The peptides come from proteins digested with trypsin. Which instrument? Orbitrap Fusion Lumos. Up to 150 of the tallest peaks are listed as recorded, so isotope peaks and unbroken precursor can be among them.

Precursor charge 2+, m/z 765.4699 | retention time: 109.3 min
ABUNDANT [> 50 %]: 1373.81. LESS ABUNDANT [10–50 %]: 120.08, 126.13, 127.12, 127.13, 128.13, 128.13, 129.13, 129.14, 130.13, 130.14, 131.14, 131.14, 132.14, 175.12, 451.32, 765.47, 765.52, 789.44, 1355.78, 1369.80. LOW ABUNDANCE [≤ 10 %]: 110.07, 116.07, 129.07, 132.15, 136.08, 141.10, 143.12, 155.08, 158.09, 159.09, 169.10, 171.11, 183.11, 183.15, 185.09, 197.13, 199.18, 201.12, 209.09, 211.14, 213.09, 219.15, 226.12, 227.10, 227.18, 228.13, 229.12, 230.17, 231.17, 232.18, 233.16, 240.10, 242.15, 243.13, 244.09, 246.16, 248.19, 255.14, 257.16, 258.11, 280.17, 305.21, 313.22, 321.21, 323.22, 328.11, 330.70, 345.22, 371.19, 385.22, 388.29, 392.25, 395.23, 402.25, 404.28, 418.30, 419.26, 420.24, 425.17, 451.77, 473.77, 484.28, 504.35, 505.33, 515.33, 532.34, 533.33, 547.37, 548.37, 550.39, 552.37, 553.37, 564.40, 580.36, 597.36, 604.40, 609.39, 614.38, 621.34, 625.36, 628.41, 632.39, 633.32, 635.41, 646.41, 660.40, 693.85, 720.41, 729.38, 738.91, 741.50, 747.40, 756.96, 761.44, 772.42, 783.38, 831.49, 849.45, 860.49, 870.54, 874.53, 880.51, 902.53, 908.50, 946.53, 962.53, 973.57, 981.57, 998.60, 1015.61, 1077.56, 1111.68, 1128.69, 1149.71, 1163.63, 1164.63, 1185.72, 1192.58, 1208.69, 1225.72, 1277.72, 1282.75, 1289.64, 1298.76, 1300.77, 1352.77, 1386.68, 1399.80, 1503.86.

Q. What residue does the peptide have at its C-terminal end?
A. Arginine, symbol R.

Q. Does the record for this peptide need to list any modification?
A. Yes (a TMTpro tag on the N-terminus).

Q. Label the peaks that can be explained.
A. 175.12 (y1), 345.22 (y3), 402.25 (y4), 515.33 (y5), 628.41 (y6), 741.50 (y7), 870.54 (y8), 998.60 (y9), 1111.68 (y10), 419.26 (b1), 532.34 (b2), 660.40 (b3), 789.44 (b4), 902.53 (b5), 1015.61 (b6), 1128.69 (b7), 1185.72 (b8), 158.09 (y1-NH3), 257.16 (y2-NH3), 385.22 (y4-NH3), 981.57 (y9-NH3), 772.42 (b4-NH3), 504.35 (a2), 874.53 (a5), 756.96 (precursor-NH3(2+)), 765.47 (precursor(2+)), 228.13 (internal GAV), 242.15 (internal IGA), 371.19 (internal LQE), 484.28 (internal LQEI), 305.21 (whole tag), 126.13 (reporter), 127.12 (reporter), 127.13 (reporter), 128.13 (reporter), 128.13 (reporter), 129.13 (reporter), 129.14 (reporter), 130.13 (reporter), 130.14 (reporter), 131.14 (reporter), 131.14 (reporter), 132.14 (reporter), 132.15 (reporter)

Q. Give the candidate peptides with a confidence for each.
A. (+304.21)-NLQEILIGAVR (confidence 99%)
Probably mixed in: (+304.21)-RQELDAFLAQALSPK(+304.21) (3+, m/z 765.78): 451.32 (y1), 548.37 (y2), 635.41 (y3), 946.53 (b5), 1164.63 (b7), 1277.72 (b8)